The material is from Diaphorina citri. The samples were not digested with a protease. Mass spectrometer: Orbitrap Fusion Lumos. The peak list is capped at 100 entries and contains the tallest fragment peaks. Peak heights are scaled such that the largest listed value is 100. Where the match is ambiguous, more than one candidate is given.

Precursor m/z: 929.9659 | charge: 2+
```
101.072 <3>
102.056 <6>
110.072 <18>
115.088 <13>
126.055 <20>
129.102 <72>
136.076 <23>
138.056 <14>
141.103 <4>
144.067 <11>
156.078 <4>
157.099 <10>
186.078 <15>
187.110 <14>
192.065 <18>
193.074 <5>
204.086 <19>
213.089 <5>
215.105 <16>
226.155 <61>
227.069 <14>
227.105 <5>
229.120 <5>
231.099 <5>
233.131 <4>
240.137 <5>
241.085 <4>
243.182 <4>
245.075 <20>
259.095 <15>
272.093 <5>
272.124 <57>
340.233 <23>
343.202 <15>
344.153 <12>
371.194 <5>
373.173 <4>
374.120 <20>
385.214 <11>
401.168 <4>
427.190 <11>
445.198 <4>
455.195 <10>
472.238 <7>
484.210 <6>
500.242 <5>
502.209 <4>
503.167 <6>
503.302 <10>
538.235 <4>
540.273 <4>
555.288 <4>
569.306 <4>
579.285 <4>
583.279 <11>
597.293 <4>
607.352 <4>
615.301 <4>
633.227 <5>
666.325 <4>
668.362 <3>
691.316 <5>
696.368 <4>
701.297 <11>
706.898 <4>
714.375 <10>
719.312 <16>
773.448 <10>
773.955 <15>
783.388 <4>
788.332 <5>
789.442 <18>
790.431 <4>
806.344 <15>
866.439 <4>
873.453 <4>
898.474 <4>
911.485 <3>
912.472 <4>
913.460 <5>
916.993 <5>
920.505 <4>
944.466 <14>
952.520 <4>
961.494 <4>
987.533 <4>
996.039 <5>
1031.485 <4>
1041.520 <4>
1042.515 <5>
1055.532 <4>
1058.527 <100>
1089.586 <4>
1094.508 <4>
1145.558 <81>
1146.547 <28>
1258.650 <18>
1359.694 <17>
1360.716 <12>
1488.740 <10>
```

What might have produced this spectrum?
GVDVETLSPGDGQTYPKP-(amid) (secure, 99%)

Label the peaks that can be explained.
y1 at 115.088 | y2 at 243.182 | y3 at 340.233 | y4 at 503.302 | y10 at 1058.527 | y11 at 1145.558 | y12 at 1258.650 | y13 at 1359.694 | y14 at 1488.740 | b2 at 157.099 | b3 at 272.124 | b4 at 371.194 | b5 at 500.242 | b7 at 714.375 | y2-NH3 at 226.155 | y9-H2O²⁺ at 472.238 | y10-NH3 at 1041.520 | b6-H2O at 583.279 | b7-H2O at 696.368 | b8-H2O at 783.388 | a2 at 129.102 | int. VD-CO at 187.110 | int. ET-H2O at 213.089 | int. VD at 215.105 | int. VE at 229.120 | int. ET at 231.099 | int. DVET at 445.198 | imm Q at 101.072 | imm E at 102.056 | imm Y at 136.076 | y10-NH3 iso1 at 1042.515